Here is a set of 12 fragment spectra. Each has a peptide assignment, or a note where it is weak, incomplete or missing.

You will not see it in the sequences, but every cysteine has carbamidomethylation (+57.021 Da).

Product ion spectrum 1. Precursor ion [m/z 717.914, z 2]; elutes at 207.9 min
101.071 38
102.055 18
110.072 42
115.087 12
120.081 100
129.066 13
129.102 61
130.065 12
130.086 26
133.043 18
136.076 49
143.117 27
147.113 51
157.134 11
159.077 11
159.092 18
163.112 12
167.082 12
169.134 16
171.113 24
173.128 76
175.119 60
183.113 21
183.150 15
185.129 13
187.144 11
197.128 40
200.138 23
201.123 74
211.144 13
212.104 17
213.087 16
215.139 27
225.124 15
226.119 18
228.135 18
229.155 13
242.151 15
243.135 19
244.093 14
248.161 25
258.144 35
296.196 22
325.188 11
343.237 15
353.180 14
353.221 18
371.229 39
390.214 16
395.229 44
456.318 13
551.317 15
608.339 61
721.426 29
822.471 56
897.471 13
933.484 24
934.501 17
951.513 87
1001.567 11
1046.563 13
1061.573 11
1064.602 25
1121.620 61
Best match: LSLGIETLGGVFTK (99%)
Precursor neutral mass: 1433.813 Da
Matched peaks: 120.081 F immonium, 951.513 y9, 173.128 a2, 201.123 b2, 608.339 y6, 129.102 y1-H2O, 1121.620 y11, 822.471 y8, 147.113 y1, 395.229 y3, 197.128 int. TL-H2O, 371.229 b4, 258.144 int. SLG, 721.426 y7, 215.139 int. TL, 143.117 int. LG-CO, 130.086 y1-NH3, 1064.602 y10, 248.161 y2, 171.113 int. LG, 296.196 b3-H2O, 183.113 b2-H2O, 243.135 int. IE, 353.221 b4-H2O, 102.055 E immonium, 228.135 int. LGG, 551.317 y5, 225.124 int. IE-H2O, 343.237 a4, 187.144 int. TL-CO

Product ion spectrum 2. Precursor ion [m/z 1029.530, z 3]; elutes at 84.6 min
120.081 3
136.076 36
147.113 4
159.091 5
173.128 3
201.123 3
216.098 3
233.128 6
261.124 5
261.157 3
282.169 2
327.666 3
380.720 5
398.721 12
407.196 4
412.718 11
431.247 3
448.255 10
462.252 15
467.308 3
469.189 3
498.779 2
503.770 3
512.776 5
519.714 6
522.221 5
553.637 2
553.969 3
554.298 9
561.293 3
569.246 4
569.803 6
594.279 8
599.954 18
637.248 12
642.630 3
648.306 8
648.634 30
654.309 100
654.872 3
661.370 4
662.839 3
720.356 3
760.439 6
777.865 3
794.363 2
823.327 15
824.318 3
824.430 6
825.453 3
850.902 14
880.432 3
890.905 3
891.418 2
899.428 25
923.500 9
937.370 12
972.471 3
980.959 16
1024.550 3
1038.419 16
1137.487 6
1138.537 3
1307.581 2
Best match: QSKRGILTLKYPIEHGIITNWDDMEK at M+1 (85%); else Q[+0.9840]SKRGILTLKYPIEHGIITNWDDMEK (5%)
Deamidation and a 13C precursor both add about 1 Da.
Precursor neutral mass: 3085.568 Da (M+1 peak)
Matched peaks for the leading candidate: 136.076 Y immonium, 899.428 y15++, 1038.419 y8, 980.959 y16++, 823.327 y6, 850.902 y14++, 937.370 y7, 637.248 y5, 519.714 y8++, 159.091 W immonium, 522.221 y4, 407.196 y3, 147.113 y1, 469.189 y7++, 216.098 b2, 794.363 y13++

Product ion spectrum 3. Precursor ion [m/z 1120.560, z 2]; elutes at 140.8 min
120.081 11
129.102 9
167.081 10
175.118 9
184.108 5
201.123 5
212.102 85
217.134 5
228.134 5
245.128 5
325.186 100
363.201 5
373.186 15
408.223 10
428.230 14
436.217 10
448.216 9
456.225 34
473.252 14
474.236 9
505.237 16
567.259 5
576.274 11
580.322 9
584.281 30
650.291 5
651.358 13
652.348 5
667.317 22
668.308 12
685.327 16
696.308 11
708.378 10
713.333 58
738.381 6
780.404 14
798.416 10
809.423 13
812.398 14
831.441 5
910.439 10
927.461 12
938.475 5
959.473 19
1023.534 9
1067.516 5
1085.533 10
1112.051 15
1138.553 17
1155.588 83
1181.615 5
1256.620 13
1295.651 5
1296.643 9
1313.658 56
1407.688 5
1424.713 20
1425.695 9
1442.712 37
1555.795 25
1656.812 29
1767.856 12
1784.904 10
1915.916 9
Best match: PNLMQTLEGTPVFVHAGPFAN (99%)
Precursor neutral mass: 2239.105 Da
Matched peaks: 325.186 b3, 212.102 b2, 1155.588 y11, 713.333 y7, 1313.658 y13, 1442.712 y14, 456.225 b4, 584.281 b5, 1656.812 y16, 1555.795 y15, 667.317 b6-H2O, 1424.713 y14-H2O, 959.473 y9, 1138.553 y11-NH3, 685.327 b6, 505.237 y5, 1112.051 precursor-NH3++, 373.186 int. LMQ, 812.398 y8, 428.230 a4, 780.404 b7-H2O, 1256.620 y12, 651.358 int. PVFVHA, 1767.856 y17-NH3, 927.461 b8, 668.308 b6-NH3, 576.274 y6, 120.081 F immonium, 696.308 y7-NH3, 1085.533 b10, 910.439 b8-NH3, 798.416 b7, 1784.904 y17, 1425.695 y14-NH3, 448.216 y4, 474.236 int. LMQT, 1915.916 y18, 580.322 int. PVFVH, 1296.643 y13-NH3, 567.259 b5-NH3, 1067.516 b10-H2O, 184.108 a2, 228.134 int. NL, 1295.651 y13-H2O, 217.134 int. PF-CO, 245.128 int. PF

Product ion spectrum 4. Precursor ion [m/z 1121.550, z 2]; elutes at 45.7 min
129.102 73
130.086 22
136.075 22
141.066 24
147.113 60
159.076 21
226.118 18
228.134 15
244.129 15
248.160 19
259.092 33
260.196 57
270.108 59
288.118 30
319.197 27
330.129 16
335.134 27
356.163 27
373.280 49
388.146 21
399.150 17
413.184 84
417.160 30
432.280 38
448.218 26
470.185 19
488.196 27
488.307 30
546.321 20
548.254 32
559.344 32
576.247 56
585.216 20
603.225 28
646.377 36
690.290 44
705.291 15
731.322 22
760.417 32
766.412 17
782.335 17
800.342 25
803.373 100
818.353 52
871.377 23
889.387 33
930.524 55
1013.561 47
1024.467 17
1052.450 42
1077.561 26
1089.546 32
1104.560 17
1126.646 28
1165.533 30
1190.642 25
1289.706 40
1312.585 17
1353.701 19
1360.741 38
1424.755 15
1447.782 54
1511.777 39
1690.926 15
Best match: GTEEADKSAYLM[+15.9949]GLNSADLLK (99%)
Precursor neutral mass: 2241.085 Da
Matched peaks: 129.102 y1-H2O, 147.113 y1, 270.108 b3-H2O, 260.196 y2, 930.524 y9, 1447.782 y14-CH4SO, 818.353 b8, 373.280 y3, 1013.561 y10-CH4SO, 1052.450 b10, 1289.706 y12-CH4SO, 1511.777 y14, 1360.741 y13-CH4SO, 646.377 y6, 259.092 int. EE, 889.387 b9, 760.417 y7, 1089.546 precursor-CH4SO++, 559.344 y5, 488.307 y4, 1165.533 b11, 417.160 b4, 288.118 b3, 1126.646 y11-CH4SO, 603.225 b6, 488.196 b5, 1077.561 y10, 1190.642 y11, 800.342 b8-H2O, 141.066 b2-H2O, 871.377 b9-H2O, 136.075 Y immonium, 130.086 y1-NH3, 731.322 b7, 388.146 int. NSAD, 159.076 b2, 585.216 b6-H2O, 470.185 b5-H2O, 1353.701 y12, 399.150 b4-H2O, 330.129 int. EEA, 244.129 int. DK, 228.134 int. LN, 1424.755 y13

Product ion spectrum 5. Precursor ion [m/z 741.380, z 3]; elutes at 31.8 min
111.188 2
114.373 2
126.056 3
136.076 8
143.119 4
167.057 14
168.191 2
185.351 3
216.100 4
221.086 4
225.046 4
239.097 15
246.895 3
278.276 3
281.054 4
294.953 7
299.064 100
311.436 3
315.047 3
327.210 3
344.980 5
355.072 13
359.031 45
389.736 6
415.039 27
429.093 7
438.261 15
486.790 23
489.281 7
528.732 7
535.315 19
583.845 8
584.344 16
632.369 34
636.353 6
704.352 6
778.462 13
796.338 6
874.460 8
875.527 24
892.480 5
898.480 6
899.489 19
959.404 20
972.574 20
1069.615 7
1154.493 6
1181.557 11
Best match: M[+15.9949]GQTAYQYPPPPPPPPPSRK (90%)
Precursor neutral mass: 2221.118 Da
Matched peaks: 632.369 y12++, 875.527 y8, 486.790 y9++, 972.574 y9, 959.404 b8, 535.315 y10++, 438.261 y8++, 778.462 y7, 136.076 Y immonium, 583.845 y11++, 1069.615 y10, 796.338 b7, 389.736 y7++

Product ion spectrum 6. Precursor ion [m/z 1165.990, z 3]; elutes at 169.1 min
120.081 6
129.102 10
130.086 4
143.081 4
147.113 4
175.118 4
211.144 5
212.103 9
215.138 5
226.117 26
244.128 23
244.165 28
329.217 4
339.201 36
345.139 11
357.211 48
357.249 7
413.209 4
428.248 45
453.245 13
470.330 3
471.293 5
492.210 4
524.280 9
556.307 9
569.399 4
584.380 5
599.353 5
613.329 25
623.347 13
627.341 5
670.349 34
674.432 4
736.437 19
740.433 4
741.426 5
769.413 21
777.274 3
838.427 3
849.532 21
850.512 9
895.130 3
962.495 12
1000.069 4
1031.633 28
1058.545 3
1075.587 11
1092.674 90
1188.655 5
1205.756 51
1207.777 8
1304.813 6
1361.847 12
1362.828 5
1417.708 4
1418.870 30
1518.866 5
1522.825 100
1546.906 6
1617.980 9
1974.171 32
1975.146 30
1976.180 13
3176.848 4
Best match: AIRNDEELNK[+42.0106]LLGGVTIAQGGVLPNIQAVLLPK (85%); else [+42.0106]-AIRNDEELNKLLGGVTIAQGGVLPNIQAVLLPK (5%)
These differ only in where the modification sits.
Precursor neutral mass: 3494.948 Da
Matched peaks for the leading candidate: 1092.674 y10, 1205.756 y11, 1418.870 y14, 244.165 y2, 623.347 int. PNIQAV, 453.245 int. PNIQ, 1361.847 y13, 129.102 y1-H2O, 524.280 int. PNIQA, 1617.980 y16, 357.249 y3, 1304.813 y12, 1546.906 y15, 147.113 y1, 130.086 y1-NH3, 569.399 y5, 470.330 y4

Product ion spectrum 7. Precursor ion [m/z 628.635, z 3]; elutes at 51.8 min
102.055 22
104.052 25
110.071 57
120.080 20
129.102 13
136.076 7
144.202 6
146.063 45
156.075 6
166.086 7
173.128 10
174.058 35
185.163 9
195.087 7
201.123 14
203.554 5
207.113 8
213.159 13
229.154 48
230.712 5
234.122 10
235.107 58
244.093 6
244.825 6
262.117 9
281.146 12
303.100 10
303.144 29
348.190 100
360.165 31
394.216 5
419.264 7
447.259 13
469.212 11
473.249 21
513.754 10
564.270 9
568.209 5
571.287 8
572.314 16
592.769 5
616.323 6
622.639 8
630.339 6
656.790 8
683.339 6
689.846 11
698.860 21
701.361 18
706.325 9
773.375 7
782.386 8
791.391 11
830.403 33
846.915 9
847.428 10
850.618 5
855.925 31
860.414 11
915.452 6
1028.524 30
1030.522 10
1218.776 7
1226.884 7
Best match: [+42.0106]-MENAHTKTVEEVLGHF (99%)
Precursor neutral mass: 1882.883 Da
Matched peaks: 110.071 H immonium, 146.063 a1, 174.058 b1, 830.403 y7, 855.925 y15++, 360.165 y3, 303.144 y2, 104.052 M immonium, 102.055 E immonium, 698.860 y12++, 473.249 y4, 120.080 F immonium, 701.361 y6, 572.314 y5, 201.123 int. TV, 213.159 int. VL, 469.212 b8-H2O++, 303.100 b2, 1030.522 y9, 173.128 int. TV-CO, 846.915 y15-H2O++, 185.163 int. VL-CO, 706.325 b12++, 622.639 precursor-H2O+++, 656.790 b11++, 166.086 y1, 195.087 int. GH, 244.093 int. EN, 630.339 y11++

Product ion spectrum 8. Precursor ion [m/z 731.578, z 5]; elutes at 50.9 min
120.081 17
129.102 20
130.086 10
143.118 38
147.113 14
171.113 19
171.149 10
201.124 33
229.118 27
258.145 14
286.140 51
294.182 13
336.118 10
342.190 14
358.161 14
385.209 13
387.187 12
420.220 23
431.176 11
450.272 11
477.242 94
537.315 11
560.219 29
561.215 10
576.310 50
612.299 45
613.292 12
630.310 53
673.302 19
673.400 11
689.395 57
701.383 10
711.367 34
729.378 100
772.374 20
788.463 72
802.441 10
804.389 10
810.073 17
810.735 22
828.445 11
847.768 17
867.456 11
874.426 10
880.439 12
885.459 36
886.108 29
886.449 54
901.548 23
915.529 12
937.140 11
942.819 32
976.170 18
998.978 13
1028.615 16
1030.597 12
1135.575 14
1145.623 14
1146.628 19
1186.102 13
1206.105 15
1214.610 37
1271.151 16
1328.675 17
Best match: KEDVGTVVGIDLGTTYSCVGVFKNGRVEIIANDQ (90%)
Precursor neutral mass: 3652.854 Da
Matched peaks: 729.378 b7, 886.449 y24+++ isotope, 630.310 b6, 286.140 int. GID, 612.299 b6-H2O, 1214.610 y22++, 885.459 b9, 711.367 b7-H2O, 942.819 y26+++, 886.108 y24+++, 847.768 y23+++, 120.081 F immonium, 1328.675 y24++, 810.073 y22+++, 1271.151 y23++, 1206.105 y22-NH3++, 258.145 b2, 1135.575 y20++, 1186.102 y21++, 385.209 int. VGID, 613.292 b6-NH3, 387.187 int. DLGT, 867.456 b9-H2O, 828.445 b8, 701.383 a7

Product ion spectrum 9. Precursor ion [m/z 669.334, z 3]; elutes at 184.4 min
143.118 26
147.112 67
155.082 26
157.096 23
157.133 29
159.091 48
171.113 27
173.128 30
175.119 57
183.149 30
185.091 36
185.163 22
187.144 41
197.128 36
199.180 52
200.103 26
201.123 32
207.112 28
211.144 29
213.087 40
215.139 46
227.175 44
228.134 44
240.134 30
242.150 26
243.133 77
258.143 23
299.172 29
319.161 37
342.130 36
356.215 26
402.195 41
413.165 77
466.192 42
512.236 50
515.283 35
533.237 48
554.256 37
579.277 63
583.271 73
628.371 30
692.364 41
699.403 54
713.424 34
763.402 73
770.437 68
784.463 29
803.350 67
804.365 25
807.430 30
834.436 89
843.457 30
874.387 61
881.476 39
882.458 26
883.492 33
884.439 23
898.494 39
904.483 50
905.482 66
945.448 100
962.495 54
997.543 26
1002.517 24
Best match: PDEAVAYGAAVQAAILM[+15.9949]GDK (99%)
Precursor neutral mass: 2004.980 Da
Matched peaks: 834.436 y8, 413.165 b4, 763.402 y7, 583.271 b6, 770.437 y8-CH4SO, 803.350 b8, 147.112 y1, 579.277 y5, 874.387 b9, 962.495 y9, 699.403 y7-CH4SO, 512.236 b5, 466.192 y4, 692.364 y6, 402.195 y4-CH4SO, 213.087 b2, 898.494 y9-CH4SO, 319.161 y3, 342.130 b3, 185.091 a2, 515.283 y5-CH4SO, 299.172 int. AVQ, 200.103 int. GAA, 242.150 int. AVA

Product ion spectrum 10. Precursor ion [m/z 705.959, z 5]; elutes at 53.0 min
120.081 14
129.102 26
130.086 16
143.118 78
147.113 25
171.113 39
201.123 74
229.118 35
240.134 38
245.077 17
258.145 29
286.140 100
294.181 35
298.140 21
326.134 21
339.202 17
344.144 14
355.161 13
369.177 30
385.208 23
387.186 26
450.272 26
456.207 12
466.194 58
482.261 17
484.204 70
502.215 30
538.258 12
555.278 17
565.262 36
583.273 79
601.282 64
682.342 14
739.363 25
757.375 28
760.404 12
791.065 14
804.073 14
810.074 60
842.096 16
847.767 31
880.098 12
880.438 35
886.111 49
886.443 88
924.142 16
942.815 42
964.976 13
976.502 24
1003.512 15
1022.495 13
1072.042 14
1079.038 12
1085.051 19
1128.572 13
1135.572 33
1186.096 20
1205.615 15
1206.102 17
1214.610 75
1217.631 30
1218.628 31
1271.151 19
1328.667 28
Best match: EDVGTVVGIDLGTTYSCVGVFKNGRVEIIANDQ (90%)
Precursor neutral mass: 3524.759 Da
Matched peaks: 286.140 int. GID, 886.443 y24+++ isotope, 583.273 b6-H2O, 143.118 int. GI-CO, 1214.610 y22++, 201.123 int. TV, 484.204 b5-H2O, 601.282 b6, 810.074 y22+++, 886.111 y24+++, 942.815 y26+++, 171.113 int. GI, 240.134 int. VGT-H2O, 229.118 int. ID, 1135.572 y20++, 847.767 y23+++, 502.215 b5, 258.145 int. VGT, 1328.667 y24++, 757.375 b8, 739.363 b8-H2O, 385.208 int. VGID, 326.134 b3-H2O, 1186.096 y21++, 1085.051 y19++, 1271.151 y23++, 1206.102 y22-NH3++, 245.077 b2, 1205.615 y22-H2O++, 1003.512 y18++, 682.342 b7-H2O, 120.081 F immonium, 344.144 b3, 791.065 y21+++

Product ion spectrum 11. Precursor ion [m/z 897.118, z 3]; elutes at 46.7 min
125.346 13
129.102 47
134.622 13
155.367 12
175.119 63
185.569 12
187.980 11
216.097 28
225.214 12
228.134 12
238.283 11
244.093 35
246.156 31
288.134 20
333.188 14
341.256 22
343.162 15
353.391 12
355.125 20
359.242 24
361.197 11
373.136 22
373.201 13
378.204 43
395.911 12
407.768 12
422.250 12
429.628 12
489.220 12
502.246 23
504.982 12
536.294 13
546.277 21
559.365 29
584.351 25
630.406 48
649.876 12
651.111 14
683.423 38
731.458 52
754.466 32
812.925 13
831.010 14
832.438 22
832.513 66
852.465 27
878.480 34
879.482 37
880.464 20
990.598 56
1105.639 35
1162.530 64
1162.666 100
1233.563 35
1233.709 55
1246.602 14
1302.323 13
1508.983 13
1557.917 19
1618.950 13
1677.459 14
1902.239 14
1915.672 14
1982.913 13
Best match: KLVQDVANNTNEEAGDGTTTATVLAR at M+1 (30%); else KLVQDVAN[+0.9840]NTNEEAGDGTTTATVLAR (20%); else KLVQDVANNTN[+0.9840]EEAGDGTTTATVLAR (20%); else KLVQDVANN[+0.9840]TNEEAGDGTTTATVLAR (15%)
Precursor neutral mass: 2688.332 Da (M+1 peak)
Matched peaks for the leading candidate: 175.119 y1, 630.406 y6, 246.156 y2, 559.365 y5, 584.351 b5, 359.242 y3, 341.256 b3

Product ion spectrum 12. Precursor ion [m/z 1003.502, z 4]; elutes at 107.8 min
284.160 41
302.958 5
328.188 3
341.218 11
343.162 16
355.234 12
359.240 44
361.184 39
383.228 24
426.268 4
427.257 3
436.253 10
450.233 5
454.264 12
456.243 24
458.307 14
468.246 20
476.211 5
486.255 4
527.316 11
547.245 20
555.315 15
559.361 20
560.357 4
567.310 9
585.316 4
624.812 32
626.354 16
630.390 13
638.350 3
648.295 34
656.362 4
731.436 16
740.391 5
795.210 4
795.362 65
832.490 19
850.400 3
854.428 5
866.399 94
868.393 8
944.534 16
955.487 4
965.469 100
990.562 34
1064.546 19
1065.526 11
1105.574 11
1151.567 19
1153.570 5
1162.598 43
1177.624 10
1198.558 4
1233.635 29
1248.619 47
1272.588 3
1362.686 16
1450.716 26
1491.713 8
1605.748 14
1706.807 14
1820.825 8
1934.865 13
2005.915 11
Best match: TTNSCVAVM[+15.9949]EGKQAKVLENAEGARTTPSVVAFTADGER (90%)
Precursor neutral mass: 4009.979 Da
Matched peaks: 965.469 y9, 866.399 y8, 795.362 y7, 1248.619 y12, 284.160 int. PSV, 361.184 y3, 648.295 y6, 624.812 y12++, 1450.716 y14, 383.228 int. PSVV, 456.243 int. VLEN, 547.245 y5, 1064.546 y10, 1151.567 y11, 454.264 int. PSVVA, 1065.526 b20-H2O++, 854.428 b24+++, 476.211 y4

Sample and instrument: The material is from Homo sapiens. The fragmentation method was HCD.